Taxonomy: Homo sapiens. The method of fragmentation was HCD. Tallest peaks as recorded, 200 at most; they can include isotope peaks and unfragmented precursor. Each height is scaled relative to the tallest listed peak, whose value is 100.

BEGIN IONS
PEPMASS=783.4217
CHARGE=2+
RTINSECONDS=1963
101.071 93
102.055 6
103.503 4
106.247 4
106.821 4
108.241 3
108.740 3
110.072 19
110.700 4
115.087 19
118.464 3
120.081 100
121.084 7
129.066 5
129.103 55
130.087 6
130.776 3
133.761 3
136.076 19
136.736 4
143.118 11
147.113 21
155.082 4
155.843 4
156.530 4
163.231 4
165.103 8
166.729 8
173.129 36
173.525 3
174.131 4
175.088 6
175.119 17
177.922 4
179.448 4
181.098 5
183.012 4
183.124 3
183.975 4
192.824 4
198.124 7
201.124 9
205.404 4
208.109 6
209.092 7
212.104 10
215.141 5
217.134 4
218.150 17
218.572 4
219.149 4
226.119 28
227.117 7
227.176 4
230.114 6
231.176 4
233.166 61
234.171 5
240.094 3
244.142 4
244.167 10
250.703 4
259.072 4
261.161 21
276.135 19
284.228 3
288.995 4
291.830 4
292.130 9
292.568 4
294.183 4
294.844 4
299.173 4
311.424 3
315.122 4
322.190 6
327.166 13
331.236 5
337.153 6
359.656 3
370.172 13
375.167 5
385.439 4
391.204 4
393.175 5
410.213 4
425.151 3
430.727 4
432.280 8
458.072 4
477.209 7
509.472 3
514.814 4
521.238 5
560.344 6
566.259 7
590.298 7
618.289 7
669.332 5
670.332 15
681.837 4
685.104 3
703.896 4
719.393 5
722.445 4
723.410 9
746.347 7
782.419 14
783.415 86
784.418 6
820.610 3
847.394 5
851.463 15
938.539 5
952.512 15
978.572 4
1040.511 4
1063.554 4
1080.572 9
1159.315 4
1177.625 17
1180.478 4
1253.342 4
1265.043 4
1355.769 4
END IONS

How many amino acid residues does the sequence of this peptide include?
14 residues.

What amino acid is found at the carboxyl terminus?
K, lysine.

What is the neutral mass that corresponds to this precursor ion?
(m/z − 1.00728) × 2 = 1564.829 Da.

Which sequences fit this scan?
LFQPQTGAYQTLAK
How sure: 99%

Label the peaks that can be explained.
147.113 (y1); 218.150 (y2); 331.236 (y3); 432.280 (y4); 560.344 (y5); 723.410 (y6); 851.463 (y8); 952.512 (y9); 1080.572 (y10); 1177.625 (y11); 261.161 (b2); 129.103 (y1-H2O); 130.087 (y1-NH3); 201.124 (y2-NH3); 1063.554 (y10-NH3); 233.166 (a2); 212.104 (int(TGA-H2O)); 230.114 (int(TGA)); 292.130 (int(GAY)); 327.166 (int(PQT)); 375.167 (int(YQT-H2O)); 393.175 (int(YQT)); 618.289 (int(PQTGAY)); 101.071 (imm(Q)); 120.081 (imm(F)); 136.076 (imm(Y)); 121.084 (imm(F) M+1); 234.171 (a2 M+1)

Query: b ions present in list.
b2.

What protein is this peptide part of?
Protein transport protein Sec24C (SEC24C, P53992), residues 672 to 685.

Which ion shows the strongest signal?
At m/z 120.081 the ion is imm(F), which denotes the immonium ion of phenylalanine.